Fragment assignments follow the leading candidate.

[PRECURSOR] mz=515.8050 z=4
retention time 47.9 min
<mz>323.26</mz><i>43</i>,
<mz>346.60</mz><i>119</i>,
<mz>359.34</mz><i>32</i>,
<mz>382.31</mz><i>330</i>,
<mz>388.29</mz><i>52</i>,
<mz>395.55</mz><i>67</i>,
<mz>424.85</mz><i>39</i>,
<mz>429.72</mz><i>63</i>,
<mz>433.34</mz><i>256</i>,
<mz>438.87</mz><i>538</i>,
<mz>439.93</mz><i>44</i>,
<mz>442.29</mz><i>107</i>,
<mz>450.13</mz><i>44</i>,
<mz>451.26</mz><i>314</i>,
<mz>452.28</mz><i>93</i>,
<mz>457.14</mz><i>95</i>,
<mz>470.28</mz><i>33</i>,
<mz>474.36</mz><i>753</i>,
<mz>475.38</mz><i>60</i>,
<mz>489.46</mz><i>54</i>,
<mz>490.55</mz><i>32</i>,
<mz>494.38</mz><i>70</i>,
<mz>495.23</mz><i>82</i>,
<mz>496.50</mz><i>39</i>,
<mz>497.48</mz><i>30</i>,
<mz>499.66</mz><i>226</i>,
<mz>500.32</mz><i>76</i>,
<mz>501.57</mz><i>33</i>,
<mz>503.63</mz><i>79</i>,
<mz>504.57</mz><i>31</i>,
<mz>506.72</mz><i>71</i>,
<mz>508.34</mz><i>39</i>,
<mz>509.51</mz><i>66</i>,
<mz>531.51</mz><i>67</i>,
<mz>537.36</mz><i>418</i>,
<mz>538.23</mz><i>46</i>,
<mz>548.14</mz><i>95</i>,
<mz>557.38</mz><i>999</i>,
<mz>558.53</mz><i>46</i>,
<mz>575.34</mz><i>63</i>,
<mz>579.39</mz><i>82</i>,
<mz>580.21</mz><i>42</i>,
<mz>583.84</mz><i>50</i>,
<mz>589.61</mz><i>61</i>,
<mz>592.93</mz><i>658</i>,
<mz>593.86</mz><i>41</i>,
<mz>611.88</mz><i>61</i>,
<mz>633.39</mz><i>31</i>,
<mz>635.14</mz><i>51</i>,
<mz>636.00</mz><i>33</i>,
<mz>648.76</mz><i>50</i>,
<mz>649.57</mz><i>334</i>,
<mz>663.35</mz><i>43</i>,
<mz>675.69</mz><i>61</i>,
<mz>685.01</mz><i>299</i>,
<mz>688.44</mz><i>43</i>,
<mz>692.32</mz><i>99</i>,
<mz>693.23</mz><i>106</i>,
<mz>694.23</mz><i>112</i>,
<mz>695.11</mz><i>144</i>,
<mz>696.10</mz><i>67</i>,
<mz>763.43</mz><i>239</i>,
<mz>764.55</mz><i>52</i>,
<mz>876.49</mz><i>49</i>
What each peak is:
b4^2: 382.31
y1-H2O or y6^3: 433.34
b5^2: 438.87
y2^2: 442.29
y1: 451.26
y1 M+1: 452.28
y7^3: 457.14
b6^2: 474.36
y9^3: 548.14
y4^2: 557.38
b2: 579.39
b2 M+1: 580.21
y5^2: 592.93
y6^2: 649.57
y7^2: 685.01
b3: 692.32
b4: 763.43
b4 M+1: 764.55
b5: 876.49
ID: [TMTpro]-NC[Carbamidomethyl]LALADDK[TMTpro]K[TMTpro]
ID confidence: 99%
Next best: none close
Elemental formula: C71[13C]21H157N17[15N]6O26S | Calculated monoisotopic mass: 2059.1917 Da | Protein match: Core histone macro-H2A.1 (MACROH2A1, O75367) | Location: 293-302 | Neutral mass: 2059.191 Da | Order not shown by the fragments: none

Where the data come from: Sample species: Homo sapiens. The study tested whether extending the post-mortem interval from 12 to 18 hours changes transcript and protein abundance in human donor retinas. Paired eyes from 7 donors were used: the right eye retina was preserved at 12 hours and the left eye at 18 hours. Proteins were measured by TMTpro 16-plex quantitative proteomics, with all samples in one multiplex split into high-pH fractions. Sample conditions: material: retina (macular punch inferior to fovea); mixed in multiplex: post-mortem interval 12 h and 18 h, 7 donors; fraction: high pH fraction 28% acetonitrile. The proteins underwent trypsin digestion. Precursors were fragmented using CID; instrument: Orbitrap Eclipse. MS2 resolution: low (0.5 m/z tolerance).